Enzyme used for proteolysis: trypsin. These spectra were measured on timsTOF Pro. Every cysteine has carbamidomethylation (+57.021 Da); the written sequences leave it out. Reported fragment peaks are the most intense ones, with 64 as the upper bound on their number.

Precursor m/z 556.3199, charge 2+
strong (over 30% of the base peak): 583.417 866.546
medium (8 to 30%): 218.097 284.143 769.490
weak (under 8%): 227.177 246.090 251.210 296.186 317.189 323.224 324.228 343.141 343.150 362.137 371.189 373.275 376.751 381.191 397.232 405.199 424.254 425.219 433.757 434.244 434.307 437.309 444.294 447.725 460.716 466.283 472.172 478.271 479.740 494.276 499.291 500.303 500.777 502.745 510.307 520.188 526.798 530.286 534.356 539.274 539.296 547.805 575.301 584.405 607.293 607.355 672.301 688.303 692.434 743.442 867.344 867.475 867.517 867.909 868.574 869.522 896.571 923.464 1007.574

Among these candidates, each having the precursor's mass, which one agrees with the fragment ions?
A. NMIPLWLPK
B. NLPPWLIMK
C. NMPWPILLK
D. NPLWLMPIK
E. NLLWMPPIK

C, sequence NMPWPILLK. Count of matched b and y ions: 3 for A, 1 for B, 7 for C, 1 for D and 1 for E.

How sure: 98%
Ion assignments: 218.097 (a2), 246.090 (b2), 324.228 (internal PIL), 343.141 (b3), 373.275 (y3), 381.191 (internal PWP), 437.309 (internal PILL), 494.276 (internal PWPI), 499.291 (y8(2+)), 510.307 (internal WPIL), 547.805 (parent-NH3(2+)), 583.417 (y5), 607.355 (internal PWPIL), 769.490 (y6), 866.546 (y7)